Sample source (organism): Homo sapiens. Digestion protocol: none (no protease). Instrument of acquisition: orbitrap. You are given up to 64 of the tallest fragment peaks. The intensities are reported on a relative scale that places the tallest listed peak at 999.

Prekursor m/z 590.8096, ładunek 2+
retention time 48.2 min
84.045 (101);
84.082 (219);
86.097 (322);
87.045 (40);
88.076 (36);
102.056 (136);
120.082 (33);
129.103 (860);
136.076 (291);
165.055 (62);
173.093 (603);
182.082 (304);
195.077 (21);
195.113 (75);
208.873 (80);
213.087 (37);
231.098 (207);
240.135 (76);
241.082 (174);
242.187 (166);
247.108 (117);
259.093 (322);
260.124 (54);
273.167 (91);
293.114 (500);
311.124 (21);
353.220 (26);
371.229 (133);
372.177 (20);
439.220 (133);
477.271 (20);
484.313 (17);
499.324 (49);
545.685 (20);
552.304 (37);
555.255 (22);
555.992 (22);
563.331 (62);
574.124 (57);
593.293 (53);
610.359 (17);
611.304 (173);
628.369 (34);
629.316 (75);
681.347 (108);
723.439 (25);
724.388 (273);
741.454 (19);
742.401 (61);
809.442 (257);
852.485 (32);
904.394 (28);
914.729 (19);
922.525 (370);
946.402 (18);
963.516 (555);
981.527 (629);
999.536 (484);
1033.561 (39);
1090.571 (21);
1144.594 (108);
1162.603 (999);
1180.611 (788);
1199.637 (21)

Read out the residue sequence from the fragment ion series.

For the precursor at m/z 590.8096 in charge state 2+, the neutral mass is 1179.605 Da.

Reading from the C-terminal end, the y series starts at water plus a proton (19.018):
y1 182.082: +163.064 = Y
y2 311.124: +129.042 = E
y3 439.220: +128.096 = K
y4 552.304: +113.084 = L/I
y5 681.347: +129.043 = E
y6 809.442: +128.095 = K
y7 922.525: +113.083 = L/I
From the end of the y ladder to the whole peptide (MH+): 258.09 = a mass that would fit E + E

b-ion ladder, read starting at the N-terminus, from a single proton (1.007):
b2 259.093: +258.086 = a mass that would fit E + E
b3 372.177: +113.084 = L/I
b5 629.316: +257.139 = a mass that would fit E + K, or R + T
b6 742.401: +113.085 = L/I
b8 999.536: +257.135 = a mass that would fit A + W, or E + K, or R + T
Remaining mass between the last b ion and MH+ - H2O: 163.07 = Y

Sequence with mass gaps: <gap 258.086>LKELKEY. L stands for leucine or isoleucine, which have the same mass.

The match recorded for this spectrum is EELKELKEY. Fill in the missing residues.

258.086 = EE (calculated 258.085)
Calculated mass 1179.602 Da; observed 1179.605 Da.

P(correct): 99%
Ions assigned:
182.082,y1
311.124,y2
439.220,y3
552.304,y4
681.347,y5
809.442,y6
922.525,y7
259.093,b2
372.177,b3
629.316,b5
742.401,b6
999.536,b8
293.114,y2-H2O
1033.561,y8-H2O
241.082,b2-H2O
611.304,b5-H2O
724.388,b6-H2O
852.485,b7-H2O
981.527,b8-H2O
102.056,a1
231.098,a2
1180.611,parent
242.187,internal-LK
353.220,internal-ELK-H2O
371.229,internal-ELK
484.313,internal-LKEL
499.324,internal-KELK
84.045,E-H2O immonium
84.082,K-NH3 immonium
86.097,L/I immonium
136.076,Y immonium